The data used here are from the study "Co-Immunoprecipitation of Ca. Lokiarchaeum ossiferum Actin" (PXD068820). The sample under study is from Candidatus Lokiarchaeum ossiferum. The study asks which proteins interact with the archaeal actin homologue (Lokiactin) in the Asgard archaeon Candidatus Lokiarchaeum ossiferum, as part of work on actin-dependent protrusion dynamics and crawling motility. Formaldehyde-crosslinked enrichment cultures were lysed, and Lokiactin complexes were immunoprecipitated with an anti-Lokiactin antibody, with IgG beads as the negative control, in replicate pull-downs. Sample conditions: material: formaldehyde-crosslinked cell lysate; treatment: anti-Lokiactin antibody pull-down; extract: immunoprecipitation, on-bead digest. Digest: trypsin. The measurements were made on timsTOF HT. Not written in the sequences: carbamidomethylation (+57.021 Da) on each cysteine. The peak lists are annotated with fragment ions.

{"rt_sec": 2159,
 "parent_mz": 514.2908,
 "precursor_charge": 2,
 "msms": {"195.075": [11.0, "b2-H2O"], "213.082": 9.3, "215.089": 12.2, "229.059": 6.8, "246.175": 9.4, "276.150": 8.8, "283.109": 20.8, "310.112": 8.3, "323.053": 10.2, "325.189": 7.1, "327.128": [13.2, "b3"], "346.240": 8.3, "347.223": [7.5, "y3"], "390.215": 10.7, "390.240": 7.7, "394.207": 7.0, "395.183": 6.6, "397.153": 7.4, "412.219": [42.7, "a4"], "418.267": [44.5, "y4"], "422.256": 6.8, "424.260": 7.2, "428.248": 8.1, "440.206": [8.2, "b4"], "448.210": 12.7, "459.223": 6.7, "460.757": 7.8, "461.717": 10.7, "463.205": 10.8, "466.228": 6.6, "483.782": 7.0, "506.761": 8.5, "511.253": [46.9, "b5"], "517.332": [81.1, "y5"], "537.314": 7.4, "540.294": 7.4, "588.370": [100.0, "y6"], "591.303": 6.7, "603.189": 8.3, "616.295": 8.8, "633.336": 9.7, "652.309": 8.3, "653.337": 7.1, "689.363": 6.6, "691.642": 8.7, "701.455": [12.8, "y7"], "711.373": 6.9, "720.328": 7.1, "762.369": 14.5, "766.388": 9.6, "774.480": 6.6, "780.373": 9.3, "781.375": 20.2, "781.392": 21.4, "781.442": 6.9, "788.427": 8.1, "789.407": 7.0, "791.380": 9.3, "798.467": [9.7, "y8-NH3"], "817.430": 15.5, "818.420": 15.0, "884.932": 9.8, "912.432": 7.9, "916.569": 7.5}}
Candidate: [Gln->pyro-Glu]-QTNIAVATVK
Probability correct: 0.99
Could also be: nothing close
Monoisotopic mass: 1026.5710 Da
Intensity explained: 43%
Source protein: Dihydromethanophenazine:CoB--CoM heterodisulfide reductase subunit D (NEF87_004857, A0ABY6HYH4)
Organism: Candidatus Lokiarchaeum
Residues whose order the peaks leave open: Q1-N3, T8-K10